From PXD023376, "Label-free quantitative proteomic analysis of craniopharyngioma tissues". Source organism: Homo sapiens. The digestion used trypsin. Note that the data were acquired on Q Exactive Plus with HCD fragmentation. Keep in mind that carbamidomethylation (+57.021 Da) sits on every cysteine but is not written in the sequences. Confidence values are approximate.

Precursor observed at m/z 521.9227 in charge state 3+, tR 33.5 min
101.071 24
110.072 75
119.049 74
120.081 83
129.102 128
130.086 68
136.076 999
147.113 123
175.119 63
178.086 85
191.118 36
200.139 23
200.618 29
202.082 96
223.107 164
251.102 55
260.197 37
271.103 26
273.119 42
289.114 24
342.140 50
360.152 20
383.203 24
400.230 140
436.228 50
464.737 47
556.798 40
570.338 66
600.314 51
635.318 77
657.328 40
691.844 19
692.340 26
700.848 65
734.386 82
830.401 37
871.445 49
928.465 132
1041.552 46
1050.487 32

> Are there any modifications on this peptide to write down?
No, there is none to report.

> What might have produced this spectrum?
YSNSALGHVNCTIK 0.99

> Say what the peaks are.
110.072 immonium H
129.102 y1-H2O
130.086 y1-NH3
136.076 immonium Y
147.113 y1
202.082 int SN
223.107 a2
251.102 b2
260.197 y2
271.103 int SNS-H2O
273.119 int NSA
289.114 int SNS
360.152 int SNSA
436.228 y7++
464.737 y8++
556.798 y10++
600.314 y11++
635.318 y5
691.844 y13-H2O++
692.340 y13-NH3++
700.848 y13++
734.386 y6
871.445 y7
928.465 y8
1041.552 y9
Likely also present: LTRDETNYGIPQR [z=3] - y1 175.119, y3 400.230, y5 570.338, b7 830.401, b9 1050.487